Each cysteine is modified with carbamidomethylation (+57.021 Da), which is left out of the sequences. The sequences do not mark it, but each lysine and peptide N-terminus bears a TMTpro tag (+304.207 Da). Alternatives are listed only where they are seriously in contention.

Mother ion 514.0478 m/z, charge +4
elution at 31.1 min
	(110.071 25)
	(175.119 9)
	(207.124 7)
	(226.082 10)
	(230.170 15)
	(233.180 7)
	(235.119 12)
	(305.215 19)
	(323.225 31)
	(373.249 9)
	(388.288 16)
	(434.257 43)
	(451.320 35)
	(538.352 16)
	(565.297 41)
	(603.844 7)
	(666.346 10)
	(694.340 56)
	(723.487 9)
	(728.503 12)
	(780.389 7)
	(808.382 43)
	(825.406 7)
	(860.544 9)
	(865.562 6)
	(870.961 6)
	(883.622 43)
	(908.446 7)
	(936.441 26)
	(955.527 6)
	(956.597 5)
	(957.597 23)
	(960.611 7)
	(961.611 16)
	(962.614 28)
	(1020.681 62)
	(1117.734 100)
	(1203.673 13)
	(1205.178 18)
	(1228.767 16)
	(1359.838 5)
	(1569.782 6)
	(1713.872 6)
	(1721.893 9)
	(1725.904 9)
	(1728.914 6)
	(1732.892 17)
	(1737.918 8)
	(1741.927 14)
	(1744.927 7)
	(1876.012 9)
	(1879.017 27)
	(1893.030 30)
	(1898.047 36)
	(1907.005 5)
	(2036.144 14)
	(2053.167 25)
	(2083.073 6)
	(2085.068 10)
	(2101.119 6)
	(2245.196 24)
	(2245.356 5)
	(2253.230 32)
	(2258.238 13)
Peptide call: EMENQPHKK
Assignment confidence: 0.99
Molecular formula: C71[13C]21H152N18[15N]6O25S
Calculated mass: 2052.1608 Da
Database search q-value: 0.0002
Protein: Tyrosine-protein kinase (Abl2, F1M0N1)
Position in protein: 672-680
Measured neutral mass: 2052.162 Da
Residues the ladder does not order: none
Interpreted peaks:
	(110.071 25) "Imm-H"
	(175.119 9) "?"
	(207.124 7) "internal-PH-CO"
	(226.082 10) "?"
	(230.170 15) "?"
	(233.180 7) "?"
	(235.119 12) "internal-PH"
	(305.215 19) "whole tag"
	(323.225 31) "?"
	(373.249 9) "y4^3"
	(388.288 16) "?"
	(434.257 43) "b1"
	(451.320 35) "y1"
	(538.352 16) "?"
	(565.297 41) "b2"
	(603.844 7) "?"
	(666.346 10) "a3"
	(694.340 56) "b3"
	(723.487 9) "?"
	(728.503 12) "?"
	(780.389 7) "a4"
	(808.382 43) "b4"
	(825.406 7) "?"
	(860.544 9) "?"
	(865.562 6) "?"
	(870.961 6) "?"
	(883.622 43) "y2"
	(908.446 7) "a5"
	(936.441 26) "b5"
	(955.527 6) "?"
	(956.597 5) "?"
	(957.597 23) "?"
	(960.611 7) "?"
	(961.611 16) "?"
	(962.614 28) "?"
	(1020.681 62) "y3"
	(1117.734 100) "y4"
	(1203.673 13) "?"
	(1205.178 18) "?"
	(1228.767 16) "y5-NH3"
	(1359.838 5) "y6"
	(1569.782 6) "?"
	(1713.872 6) "?"
	(1721.893 9) "?"
	(1725.904 9) "?"
	(1728.914 6) "?"
	(1732.892 17) "?"
	(1737.918 8) "?"
	(1741.927 14) "?"
	(1744.927 7) "?"
	(1876.012 9) "?"
	(1879.017 27) "?"
	(1893.030 30) "?"
	(1898.047 36) "?"
	(1907.005 5) "?"
	(2036.144 14) "?"
	(2053.167 25) "p"
	(2083.073 6) "?"
	(2085.068 10) "?"
	(2101.119 6) "?"
	(2245.196 24) "?"
	(2245.356 5) "?"
	(2253.230 32) "?"
	(2258.238 13) "?"

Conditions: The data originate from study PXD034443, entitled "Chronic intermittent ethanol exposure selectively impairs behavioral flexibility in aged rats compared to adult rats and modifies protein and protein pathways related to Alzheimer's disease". The sample is from Rattus norvegicus. Conditions of this sample: material: hippocampus; time: young adult (8 weeks old at start); tmt mix: ethanol gavage and water gavage rats; fraction: 2. Protein cleavage by trypsin. Spectra were acquired on Q Exactive HF.